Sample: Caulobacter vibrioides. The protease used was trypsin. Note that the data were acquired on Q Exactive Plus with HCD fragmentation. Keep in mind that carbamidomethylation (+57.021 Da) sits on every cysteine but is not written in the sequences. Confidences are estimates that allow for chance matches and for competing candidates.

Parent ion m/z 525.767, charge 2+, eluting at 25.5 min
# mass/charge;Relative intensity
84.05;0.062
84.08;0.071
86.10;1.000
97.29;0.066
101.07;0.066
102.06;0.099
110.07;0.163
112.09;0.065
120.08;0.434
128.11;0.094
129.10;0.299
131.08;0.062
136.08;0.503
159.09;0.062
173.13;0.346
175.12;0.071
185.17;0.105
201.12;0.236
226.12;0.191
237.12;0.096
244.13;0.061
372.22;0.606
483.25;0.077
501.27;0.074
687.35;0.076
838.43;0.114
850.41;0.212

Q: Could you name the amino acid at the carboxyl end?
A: K (lysine).

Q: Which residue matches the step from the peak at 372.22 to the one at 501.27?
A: The separation is 129.05, consistent with glutamate (E) at residue mass 129.04.

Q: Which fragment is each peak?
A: y3 at 372.22, y4 at 501.27, y5 at 687.35, y6 at 850.41, b2 at 201.12, y1-H2O at 129.10, y4-H2O at 483.25, a2 at 173.13, internal PQ at 226.12, immonium E-H2O at 84.05, immonium K-NH3 at 84.08, immonium Q at 101.07, immonium E at 102.06, immonium Y at 136.08, immonium W at 159.09

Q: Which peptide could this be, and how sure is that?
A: VTYWEPQK
Chance of being right: 0.99

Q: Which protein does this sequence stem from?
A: Protease II PtrB (ptrB, A0A0H3C724), residues 667 to 674.

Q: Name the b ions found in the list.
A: b2.

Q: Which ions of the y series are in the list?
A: y3, y4, y5 and y6.